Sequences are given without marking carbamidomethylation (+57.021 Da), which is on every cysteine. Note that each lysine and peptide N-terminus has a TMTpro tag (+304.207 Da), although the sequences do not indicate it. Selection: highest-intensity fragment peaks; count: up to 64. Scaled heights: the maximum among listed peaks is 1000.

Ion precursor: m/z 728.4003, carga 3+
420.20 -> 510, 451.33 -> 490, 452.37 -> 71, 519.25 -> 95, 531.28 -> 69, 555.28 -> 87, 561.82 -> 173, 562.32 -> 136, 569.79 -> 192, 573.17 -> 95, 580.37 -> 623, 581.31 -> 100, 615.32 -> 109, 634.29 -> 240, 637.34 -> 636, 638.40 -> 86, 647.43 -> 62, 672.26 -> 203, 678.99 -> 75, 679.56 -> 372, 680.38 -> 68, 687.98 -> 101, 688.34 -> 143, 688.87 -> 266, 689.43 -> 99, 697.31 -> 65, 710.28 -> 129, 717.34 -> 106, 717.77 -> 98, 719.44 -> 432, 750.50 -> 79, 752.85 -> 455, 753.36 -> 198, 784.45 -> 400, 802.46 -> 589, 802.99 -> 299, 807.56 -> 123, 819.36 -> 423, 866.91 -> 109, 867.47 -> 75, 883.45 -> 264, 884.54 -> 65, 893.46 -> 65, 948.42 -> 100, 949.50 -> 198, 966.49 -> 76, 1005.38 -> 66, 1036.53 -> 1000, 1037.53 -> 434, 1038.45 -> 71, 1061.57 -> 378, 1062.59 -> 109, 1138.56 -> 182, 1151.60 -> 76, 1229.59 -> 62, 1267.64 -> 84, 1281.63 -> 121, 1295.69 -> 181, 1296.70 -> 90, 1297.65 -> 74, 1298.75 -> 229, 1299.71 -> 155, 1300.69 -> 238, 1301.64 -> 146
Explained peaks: 580.37 y2, 802.46 b14^2, 451.33 y1, 752.85 b13^2, 1061.57 b8, 679.56 y3, 688.87 b11^2, 561.82 y8^2, 807.56 y5, 615.32 b10^2, 866.91 b15^2 or y14-H2O^2, 1062.59 b8 iso1, 717.34 b12^2, 948.42 b7, 581.31 y2 iso1, 750.50 y4, 452.37 y1 iso1, 680.38 y3 iso1, 1229.59 b10
Best match: AGDDLGDLPAFGAVEK
Match probability: 99%
Other candidates: -
Mods: only the fixed ones
Theoretical neutral mass: 2182.1767 Da
Error: +1.1 ppm
Bonds covered: 8 of 15
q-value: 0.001
Organism: Streptomyces formicae
Measured neutral mass: 2182.179 Da
Residues whose order the peaks leave open: A1-D7, P9-A10

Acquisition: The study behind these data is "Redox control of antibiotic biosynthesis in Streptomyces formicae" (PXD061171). Source species: Streptomyces formicae. Sample details: material: whole-cell biomass; medium: SFM agar; time: 5 days growth. Protein digestion was performed with trypsin. Acquisition: CID on Orbitrap Eclipse. The fragment scans are low resolution (about ±0.5 m/z).